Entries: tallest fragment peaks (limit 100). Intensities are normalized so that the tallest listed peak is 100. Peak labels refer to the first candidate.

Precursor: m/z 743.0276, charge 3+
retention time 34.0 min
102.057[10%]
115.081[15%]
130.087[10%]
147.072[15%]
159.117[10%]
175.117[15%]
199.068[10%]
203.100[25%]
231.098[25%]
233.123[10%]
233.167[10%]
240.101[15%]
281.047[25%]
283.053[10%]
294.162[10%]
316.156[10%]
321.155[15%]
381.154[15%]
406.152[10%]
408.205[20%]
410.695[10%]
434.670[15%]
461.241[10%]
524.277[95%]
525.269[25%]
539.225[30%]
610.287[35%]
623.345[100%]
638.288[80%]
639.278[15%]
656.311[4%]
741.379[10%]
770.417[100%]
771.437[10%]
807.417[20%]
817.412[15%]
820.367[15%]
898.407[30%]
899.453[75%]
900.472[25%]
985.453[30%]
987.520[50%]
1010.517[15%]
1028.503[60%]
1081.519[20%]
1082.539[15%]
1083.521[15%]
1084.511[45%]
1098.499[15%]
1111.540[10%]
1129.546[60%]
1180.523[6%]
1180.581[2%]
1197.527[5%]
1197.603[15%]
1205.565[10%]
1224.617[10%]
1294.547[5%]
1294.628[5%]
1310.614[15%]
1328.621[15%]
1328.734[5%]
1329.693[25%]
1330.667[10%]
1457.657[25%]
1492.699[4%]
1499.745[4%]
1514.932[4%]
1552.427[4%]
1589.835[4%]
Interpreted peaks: {"y1": 175.117, "y4": 524.277, "y5": 623.345, "y6": 770.417, "y7": 899.453, "y8": 1028.503, "y9": 1129.546, "y11": 1329.693, "b2": 231.098, "b5": 539.225, "b6": 638.288, "b8": 898.407, "b9": 985.453, "b12": 1328.621, "b13": 1457.657, "y2-NH3": 321.155, "y9-H2O": 1111.540, "y10-H2O": 1224.617, "b12-H2O": 1310.614, "a2": 203.100, "internal ENH": 381.154, "internal PYSL": 461.241}
Candidate: TENHGVPYSLTEEFVSVYR, almost certain
Chemical formula: C100H147N25O33; Error: +0.7 ppm; Intensity explained: 57%; Protein: Alpha-dioxygenase 1 (LOC101490863, A0A1S2XH76); Protein positions: 373-391; Order not fixed by the main ion series: T1-E2, N3-G5, P7-Y8, S16-Y18

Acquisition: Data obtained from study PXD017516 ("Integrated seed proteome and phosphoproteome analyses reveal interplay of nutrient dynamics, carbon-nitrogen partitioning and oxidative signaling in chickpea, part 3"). The specimen is from Cicer arietinum. Conditions of this sample: material: seed; extract: TiO2 phosphopeptide enrichment. The sample was digested using trypsin. The instrument in this experiment was TripleTOF 6600.